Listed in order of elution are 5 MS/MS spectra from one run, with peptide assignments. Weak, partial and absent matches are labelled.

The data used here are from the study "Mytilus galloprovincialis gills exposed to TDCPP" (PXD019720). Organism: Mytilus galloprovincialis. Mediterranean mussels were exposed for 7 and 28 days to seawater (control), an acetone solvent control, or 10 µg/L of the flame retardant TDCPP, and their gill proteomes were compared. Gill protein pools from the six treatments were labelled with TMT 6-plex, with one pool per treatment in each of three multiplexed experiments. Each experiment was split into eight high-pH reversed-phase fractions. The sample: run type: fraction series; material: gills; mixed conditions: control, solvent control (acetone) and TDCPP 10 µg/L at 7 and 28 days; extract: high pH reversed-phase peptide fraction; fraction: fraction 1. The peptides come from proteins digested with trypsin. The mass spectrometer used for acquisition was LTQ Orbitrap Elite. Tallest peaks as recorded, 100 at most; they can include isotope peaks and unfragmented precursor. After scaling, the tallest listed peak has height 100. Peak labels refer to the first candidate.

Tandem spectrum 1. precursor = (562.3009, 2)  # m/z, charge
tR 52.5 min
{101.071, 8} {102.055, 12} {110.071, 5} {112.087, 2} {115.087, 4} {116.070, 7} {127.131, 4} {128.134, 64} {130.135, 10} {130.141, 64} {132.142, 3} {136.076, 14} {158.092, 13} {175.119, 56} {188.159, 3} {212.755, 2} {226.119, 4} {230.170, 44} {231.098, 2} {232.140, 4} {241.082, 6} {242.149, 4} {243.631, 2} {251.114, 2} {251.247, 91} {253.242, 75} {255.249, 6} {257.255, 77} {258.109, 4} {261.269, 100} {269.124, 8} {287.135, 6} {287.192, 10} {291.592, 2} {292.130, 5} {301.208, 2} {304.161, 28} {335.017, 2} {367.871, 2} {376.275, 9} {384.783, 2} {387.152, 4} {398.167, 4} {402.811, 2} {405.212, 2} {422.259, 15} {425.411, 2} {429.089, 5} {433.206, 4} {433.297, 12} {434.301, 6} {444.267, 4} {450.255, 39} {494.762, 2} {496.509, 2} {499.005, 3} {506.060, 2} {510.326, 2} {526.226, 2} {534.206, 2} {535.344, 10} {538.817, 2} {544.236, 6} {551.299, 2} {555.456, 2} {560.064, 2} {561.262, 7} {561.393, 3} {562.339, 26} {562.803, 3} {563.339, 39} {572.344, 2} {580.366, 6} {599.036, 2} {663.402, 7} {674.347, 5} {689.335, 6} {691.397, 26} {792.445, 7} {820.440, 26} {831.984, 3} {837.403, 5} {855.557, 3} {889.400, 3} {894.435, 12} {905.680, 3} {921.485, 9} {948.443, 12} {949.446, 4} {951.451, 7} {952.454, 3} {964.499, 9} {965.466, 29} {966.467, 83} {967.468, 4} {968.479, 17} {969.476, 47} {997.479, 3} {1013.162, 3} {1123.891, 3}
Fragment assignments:
  175.119 y1 +R
  304.161 y2 +E
  433.206 y3 +E
  674.347 y5 +IQ
  837.403 y6 +Y
  287.192 b1 +(+229.16)-G
  450.255 b2 +Y
  691.397 b4 +IQ
  820.440 b5 +E
  158.092 y1-NH3
  287.135 y2-NH3
  544.236 y4-NH3
  422.259 a2
  535.344 a3
  663.402 a4
  792.445 a5
  387.152 internal QEE
  405.212 internal YIQ
  101.071 Q immonium
  102.055 E immonium
  112.087 R-NH3 immonium
  136.076 Y immonium
  230.170 whole tag
  127.131 reporter ion
  128.134 reporter ion
  130.135 reporter ion
  130.141 reporter ion
Peptide matches:
  (+229.16)-GYIQEER | uncertain
Precursor neutral mass: 1122.587 Da

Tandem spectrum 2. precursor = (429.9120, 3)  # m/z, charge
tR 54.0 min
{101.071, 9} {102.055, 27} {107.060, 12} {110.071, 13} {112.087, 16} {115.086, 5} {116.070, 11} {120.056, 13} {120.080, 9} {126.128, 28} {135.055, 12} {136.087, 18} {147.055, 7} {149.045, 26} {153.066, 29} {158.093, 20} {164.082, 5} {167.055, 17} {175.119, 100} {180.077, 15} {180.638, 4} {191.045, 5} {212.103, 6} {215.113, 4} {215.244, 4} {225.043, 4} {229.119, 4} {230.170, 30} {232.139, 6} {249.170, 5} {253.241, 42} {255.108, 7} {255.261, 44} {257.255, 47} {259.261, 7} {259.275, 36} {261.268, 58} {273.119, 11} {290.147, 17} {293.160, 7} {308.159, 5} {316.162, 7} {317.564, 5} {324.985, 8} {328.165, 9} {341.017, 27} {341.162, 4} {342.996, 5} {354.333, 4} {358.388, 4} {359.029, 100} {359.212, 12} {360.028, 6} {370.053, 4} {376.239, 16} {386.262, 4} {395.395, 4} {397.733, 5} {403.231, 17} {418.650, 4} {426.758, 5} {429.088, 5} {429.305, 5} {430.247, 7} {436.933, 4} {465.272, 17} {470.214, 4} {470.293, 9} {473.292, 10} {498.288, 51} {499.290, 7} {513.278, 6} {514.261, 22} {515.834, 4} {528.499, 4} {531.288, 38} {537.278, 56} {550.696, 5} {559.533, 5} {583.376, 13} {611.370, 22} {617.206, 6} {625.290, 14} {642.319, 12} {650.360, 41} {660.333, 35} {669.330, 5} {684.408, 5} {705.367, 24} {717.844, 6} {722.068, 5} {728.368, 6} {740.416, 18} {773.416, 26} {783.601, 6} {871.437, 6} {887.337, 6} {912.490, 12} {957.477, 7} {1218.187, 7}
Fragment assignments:
  175.119 y1 +R
  290.147 y2 +D
  403.231 y3 +L
  531.288 y4 +Q
  660.333 y5 +E
  773.416 y6 +L
  359.212 b1 +(+229.16)-E
  158.093 y1-NH3
  273.119 y2-NH3
  513.278 y4-H2O
  514.261 y4-NH3
  642.319 y5-H2O
  912.490 y7-NH3
  498.288 b2-NH3
  611.370 b3-NH3
  740.416 b4-NH3
  101.071 Q immonium
  102.055 E immonium
  112.087 R-NH3 immonium
  230.170 whole tag
  126.128 reporter ion
  499.290 b2-NH3 iso1
Peptide matches:
  (+229.16)-ERLEQLDR | secure
Modified residues: a TMT 6/10/11-plex tag on the N-terminus
Chemical formula: C51[13C]4H95N16[15N]O18
Calculated mass: 1286.7146 Da
Mass error: -0.3 ppm
Bond coverage: 7 of 7
From protein: Spectrin alpha (MGAL_10B045158, A0A8B6D810)
Position in protein: 1800-1807
Precursor neutral mass: 1286.714 Da

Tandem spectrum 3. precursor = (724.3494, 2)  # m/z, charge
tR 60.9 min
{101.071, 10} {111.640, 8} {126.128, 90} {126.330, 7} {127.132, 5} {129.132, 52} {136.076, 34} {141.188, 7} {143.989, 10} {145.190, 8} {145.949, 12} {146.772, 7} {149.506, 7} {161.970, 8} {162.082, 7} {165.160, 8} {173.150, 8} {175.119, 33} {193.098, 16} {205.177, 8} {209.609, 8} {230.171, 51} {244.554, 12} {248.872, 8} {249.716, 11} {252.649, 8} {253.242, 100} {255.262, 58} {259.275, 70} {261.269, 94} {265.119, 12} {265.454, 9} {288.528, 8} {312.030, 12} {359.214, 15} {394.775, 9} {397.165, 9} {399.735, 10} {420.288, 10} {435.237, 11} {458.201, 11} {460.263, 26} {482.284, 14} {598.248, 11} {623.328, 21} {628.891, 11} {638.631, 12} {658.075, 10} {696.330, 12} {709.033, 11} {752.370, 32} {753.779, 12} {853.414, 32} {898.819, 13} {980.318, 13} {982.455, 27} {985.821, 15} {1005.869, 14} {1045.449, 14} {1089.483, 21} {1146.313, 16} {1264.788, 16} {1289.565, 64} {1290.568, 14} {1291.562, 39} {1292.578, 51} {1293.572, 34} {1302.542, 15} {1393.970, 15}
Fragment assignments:
  175.119 y1 +R
  696.330 y5
  1089.483 y8 +TYE
  359.214 b1 +(+229.16)-E
  460.263 b2 +T
  623.328 b3 +Y
  752.370 b4 +E
  853.414 b5 +T
  982.455 b6 +E
  101.071 Q immonium
  136.076 Y immonium
  230.171 whole tag
  126.128 reporter ion
  127.132 reporter ion
  129.132 reporter ion
Peptide matches:
  (+229.16)-ETYETEQYR | probable
Modified residues: a TMT 6/10/11-plex tag on the N-terminus
Chemical formula: C60[13C]4H95N14[15N]O23
Calculated mass: 1446.6830 Da
Mass error: +0.9 ppm
Bond coverage: 7 of 8
Precursor neutral mass: 1446.684 Da

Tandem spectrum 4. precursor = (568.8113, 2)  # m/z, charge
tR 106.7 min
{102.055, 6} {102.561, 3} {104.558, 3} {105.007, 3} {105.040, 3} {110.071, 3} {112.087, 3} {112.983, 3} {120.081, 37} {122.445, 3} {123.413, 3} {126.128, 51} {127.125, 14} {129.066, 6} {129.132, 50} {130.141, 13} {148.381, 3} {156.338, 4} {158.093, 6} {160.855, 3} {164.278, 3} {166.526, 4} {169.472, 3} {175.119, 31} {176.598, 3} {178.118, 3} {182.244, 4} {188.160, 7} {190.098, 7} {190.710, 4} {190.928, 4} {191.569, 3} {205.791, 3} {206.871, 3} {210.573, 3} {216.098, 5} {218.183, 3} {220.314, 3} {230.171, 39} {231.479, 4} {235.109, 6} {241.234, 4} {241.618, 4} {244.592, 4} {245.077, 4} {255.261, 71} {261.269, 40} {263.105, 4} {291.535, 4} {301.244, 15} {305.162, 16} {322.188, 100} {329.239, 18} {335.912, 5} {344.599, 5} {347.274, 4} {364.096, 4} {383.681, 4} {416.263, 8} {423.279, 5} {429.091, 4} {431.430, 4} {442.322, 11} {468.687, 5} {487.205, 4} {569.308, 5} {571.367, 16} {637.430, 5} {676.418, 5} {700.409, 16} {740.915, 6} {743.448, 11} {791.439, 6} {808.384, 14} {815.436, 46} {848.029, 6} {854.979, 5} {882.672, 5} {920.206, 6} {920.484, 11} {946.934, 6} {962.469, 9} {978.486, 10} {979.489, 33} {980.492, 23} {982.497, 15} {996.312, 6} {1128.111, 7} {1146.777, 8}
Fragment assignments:
  175.119 y1 +R
  322.188 y2 +F
  808.384 y6
  329.239 b1 +(+229.16)-V
  442.322 b2 +L
  571.367 b3 +E
  700.409 b4 +E
  815.436 b5 +D
  158.093 y1-NH3
  305.162 y2-NH3
  301.244 a1
  487.205 internal LEED
  102.055 E immonium
  112.087 R-NH3 immonium
  120.081 F immonium
  230.171 whole tag
  126.128 reporter ion
  127.125 reporter ion
  129.132 reporter ion
  130.141 reporter ion
Peptide matches:
  (+229.16)-VLEEDFR | favoured
Precursor neutral mass: 1135.608 Da

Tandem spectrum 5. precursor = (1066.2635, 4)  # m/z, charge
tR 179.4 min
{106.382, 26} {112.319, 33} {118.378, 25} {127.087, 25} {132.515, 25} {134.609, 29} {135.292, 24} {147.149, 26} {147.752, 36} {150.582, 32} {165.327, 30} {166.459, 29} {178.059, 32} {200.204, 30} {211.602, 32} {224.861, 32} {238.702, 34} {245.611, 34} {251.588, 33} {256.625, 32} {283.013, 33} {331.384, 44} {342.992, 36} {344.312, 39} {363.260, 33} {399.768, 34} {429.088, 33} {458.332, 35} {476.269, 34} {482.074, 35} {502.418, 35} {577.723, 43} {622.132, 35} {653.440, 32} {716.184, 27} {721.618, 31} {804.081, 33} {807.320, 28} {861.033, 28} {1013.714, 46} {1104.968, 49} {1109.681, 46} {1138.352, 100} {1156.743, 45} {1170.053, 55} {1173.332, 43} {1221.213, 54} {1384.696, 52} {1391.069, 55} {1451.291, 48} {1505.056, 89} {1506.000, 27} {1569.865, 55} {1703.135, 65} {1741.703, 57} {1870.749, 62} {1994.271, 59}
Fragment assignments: none
Peptide matches: none found
Precursor neutral mass: 4261.025 Da